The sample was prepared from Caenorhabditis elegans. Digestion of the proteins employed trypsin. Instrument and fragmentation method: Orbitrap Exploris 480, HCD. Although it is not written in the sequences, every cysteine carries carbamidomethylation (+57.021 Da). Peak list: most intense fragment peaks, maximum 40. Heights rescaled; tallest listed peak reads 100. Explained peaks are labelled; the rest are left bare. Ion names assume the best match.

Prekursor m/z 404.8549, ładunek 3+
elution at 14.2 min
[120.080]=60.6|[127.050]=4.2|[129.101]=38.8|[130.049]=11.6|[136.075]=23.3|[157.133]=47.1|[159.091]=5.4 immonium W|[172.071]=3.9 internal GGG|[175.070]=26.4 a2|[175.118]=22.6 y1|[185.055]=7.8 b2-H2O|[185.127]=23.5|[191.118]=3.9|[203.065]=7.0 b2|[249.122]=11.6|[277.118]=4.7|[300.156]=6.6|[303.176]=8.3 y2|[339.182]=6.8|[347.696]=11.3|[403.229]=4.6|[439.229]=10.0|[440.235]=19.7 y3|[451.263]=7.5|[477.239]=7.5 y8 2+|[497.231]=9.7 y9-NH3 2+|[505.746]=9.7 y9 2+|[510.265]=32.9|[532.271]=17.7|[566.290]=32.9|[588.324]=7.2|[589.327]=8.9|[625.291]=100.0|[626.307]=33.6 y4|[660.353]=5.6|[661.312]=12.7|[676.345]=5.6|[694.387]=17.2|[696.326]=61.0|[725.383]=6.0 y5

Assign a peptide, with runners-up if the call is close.
DSGGGNVWHQR [high, 99%]

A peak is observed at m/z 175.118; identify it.
The peak at m/z 175.118 is assigned to y1, which represents the last residue (R), charge 1+.